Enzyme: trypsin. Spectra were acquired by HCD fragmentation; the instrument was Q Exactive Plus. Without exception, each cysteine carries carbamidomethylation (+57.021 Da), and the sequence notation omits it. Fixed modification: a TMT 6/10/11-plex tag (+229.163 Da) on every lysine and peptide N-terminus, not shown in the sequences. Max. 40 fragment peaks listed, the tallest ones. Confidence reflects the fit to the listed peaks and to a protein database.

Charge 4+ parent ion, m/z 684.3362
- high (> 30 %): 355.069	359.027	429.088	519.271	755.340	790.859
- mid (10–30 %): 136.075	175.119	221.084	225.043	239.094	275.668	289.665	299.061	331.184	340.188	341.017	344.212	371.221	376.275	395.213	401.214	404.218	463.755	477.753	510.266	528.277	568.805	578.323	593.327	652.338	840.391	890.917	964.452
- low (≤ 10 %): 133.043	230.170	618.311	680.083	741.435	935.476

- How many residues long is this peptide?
  The peptide has 22 residues.

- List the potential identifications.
  NPHTQFTVAGGCTN[Deamidated]YDALRPER [probable, 95%]

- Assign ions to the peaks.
  133.04,C(cam) immonium
136.08,Y immonium
175.12,y1
230.17,whole tag
289.67,b3^2
331.18,b4-18^2
340.19,b4^2
344.21,b1
371.22,y6^2
395.21,b5-18^2
401.21,y3
404.22,b5^2
477.75,b6^2
510.27,y8^2
519.27,b7-18^2
528.28,b7^2
568.81,b8-18^2
578.32,b3
680.08,precursor-17^4
741.44,y6
755.34,y13^2
790.86,y14^2
840.39,y15^2
890.92,y16^2
964.45,y17^2